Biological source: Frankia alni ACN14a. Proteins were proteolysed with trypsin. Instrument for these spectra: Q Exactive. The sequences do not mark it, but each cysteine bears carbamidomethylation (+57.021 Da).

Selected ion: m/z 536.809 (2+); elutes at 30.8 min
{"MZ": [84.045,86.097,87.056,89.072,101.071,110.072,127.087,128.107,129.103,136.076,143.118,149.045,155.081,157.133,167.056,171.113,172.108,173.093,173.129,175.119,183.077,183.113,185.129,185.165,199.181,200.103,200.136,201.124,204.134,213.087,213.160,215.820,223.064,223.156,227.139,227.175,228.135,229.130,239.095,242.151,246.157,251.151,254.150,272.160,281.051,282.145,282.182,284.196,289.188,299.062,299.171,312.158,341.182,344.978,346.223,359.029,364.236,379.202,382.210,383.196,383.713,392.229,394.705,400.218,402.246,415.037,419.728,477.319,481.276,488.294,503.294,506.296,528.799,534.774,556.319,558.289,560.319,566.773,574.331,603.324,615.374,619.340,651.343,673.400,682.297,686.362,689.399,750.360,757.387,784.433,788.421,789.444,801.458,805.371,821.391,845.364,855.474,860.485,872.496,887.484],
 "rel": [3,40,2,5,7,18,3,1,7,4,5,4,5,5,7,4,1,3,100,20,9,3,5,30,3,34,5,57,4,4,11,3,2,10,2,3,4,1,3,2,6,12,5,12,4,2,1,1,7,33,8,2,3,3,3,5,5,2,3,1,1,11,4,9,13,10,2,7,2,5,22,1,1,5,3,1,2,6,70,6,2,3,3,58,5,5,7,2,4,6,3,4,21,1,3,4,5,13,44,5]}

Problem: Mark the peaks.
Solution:
m/z 84.045: imm Q-NH3
m/z 86.097: imm L/I
m/z 101.071: imm Q
m/z 143.118: internal VA-CO
m/z 155.081: internal AT-H2O
m/z 157.133: internal IA-CO
m/z 171.113: internal VA
m/z 172.108: internal AQ-CO
m/z 173.093: internal AT
m/z 173.129: a2
m/z 175.119: y1
m/z 183.113: b2-H2O
m/z 185.129: internal IA
m/z 200.103: internal AQ
m/z 201.124: b2
m/z 228.135: internal QV
m/z 229.130: y2-NH3
m/z 246.157: y2
m/z 254.150: b3-H2O
m/z 272.160: b3
m/z 299.171: internal AQV
m/z 382.210: b4-H2O
m/z 383.196: b4-NH3
m/z 392.229: y8-H2O 2+
m/z 400.218: b4
m/z 402.246: y4
m/z 481.276: b5-H2O
m/z 503.294: y5
m/z 556.319: y6-H2O
m/z 574.331: y6
m/z 673.400: y7
m/z 784.433: y8-NH3
m/z 801.458: y8
m/z 855.474: y9-NH3
m/z 872.496: y9

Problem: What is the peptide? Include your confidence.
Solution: SIAQVATGVAR
Confidence in the match: high